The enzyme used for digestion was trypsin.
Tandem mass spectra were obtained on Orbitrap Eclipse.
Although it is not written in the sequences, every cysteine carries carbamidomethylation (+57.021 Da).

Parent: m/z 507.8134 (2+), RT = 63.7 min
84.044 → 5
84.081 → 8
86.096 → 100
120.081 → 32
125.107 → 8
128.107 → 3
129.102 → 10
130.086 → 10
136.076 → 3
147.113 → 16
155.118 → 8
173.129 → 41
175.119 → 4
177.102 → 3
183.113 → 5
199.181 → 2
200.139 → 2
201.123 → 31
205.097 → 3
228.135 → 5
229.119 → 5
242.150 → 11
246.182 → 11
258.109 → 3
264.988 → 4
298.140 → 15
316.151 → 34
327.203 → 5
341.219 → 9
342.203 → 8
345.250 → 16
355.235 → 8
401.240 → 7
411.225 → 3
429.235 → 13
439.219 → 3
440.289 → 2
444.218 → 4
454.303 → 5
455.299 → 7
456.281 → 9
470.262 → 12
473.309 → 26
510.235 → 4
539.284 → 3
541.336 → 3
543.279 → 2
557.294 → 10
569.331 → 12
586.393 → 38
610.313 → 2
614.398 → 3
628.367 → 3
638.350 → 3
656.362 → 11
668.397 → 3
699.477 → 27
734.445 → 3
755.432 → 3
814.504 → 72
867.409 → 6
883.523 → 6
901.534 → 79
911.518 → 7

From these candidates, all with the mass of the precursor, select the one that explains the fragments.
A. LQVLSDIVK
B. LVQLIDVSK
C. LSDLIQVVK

C, namely LSDLIQVVK. Matched b and y ions stand at 8 for A, 4 for B and 11 for C.

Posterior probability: 99%
Labelled peaks: {"147.113": "y1 +K", "246.182": "y2 +V", "345.250": "y3 +V", "473.309": "y4 +Q", "586.393": "y5 +I", "699.477": "y6 +L", "814.504": "y7 +D", "901.534": "y8 +S", "201.123": "b2 +LS", "316.151": "b3 +D", "429.235": "b4 +L", "129.102": "y1-H2O", "130.086": "y1-NH3", "455.299": "y4-H2O", "456.281": "y4-NH3", "883.523": "y8-H2O", "183.113": "b2-H2O", "298.140": "b3-H2O", "411.225": "b4-H2O", "173.129": "a2", "401.240": "a4", "200.139": "internal QV-CO", "228.135": "internal QV", "229.119": "internal DL", "242.150": "internal IQ", "327.203": "internal QVV", "341.219": "internal IQV", "342.203": "internal DLI", "355.235": "internal LIQ", "440.289": "internal IQVV", "454.303": "internal LIQV", "470.262": "internal DLIQ", "84.044": "Imm-Q-NH3", "84.081": "Imm-K-NH3", "86.096": "Imm-L/I"}